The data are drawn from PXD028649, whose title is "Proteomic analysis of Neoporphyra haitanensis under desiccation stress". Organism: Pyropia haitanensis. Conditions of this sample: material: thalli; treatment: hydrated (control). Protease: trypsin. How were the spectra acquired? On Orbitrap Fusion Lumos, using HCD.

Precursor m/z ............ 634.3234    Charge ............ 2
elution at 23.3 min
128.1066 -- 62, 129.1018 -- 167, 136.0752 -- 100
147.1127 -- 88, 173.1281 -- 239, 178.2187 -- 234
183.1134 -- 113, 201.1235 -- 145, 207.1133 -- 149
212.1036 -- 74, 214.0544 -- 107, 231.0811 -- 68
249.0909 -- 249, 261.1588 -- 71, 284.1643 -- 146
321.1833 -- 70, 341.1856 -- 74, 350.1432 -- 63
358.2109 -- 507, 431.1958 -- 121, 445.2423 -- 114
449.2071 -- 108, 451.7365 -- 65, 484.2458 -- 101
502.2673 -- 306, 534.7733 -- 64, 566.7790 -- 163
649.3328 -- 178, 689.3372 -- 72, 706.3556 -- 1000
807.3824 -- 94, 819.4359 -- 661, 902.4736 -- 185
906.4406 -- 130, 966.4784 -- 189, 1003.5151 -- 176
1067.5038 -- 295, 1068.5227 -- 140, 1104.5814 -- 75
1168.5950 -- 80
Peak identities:
y1 +K 147.1127
y2 +N 261.1588
y3 +P 358.2109
y4 +S 445.2423
y5 +G 502.2673
y6 +F 649.3328
y7 +G 706.3556
y8 +I 819.4359
y9 +M[+15.9949] 966.4784
y10 +T 1067.5038
b2 +VT 201.1235
b4 +TM[+15.9949] 449.2071
y1-H2O 129.1018
y3-NH3 341.1856
y5-H2O 484.2458
y7-NH3 689.3372
y9-CH4SO 902.4736
b2-H2O 183.1134
b3-H2O 284.1643
b4-H2O 431.1958
a2 173.1281
int(PN) 212.1036
int(TM[+15.9949]-H2O) 231.0811
int(TM[+15.9949]) 249.0909
Ranked matches:
#1 VTTM[+15.9949]IGFGSPNK: very high, 99%
Mass error: +3.5 ppm | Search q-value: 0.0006 | Source protein: Uncharacterized protein (I4F81_011448, A0ACC3CFC2) | Position in protein: 315-326 | Residues the ladder does not order: V1-T2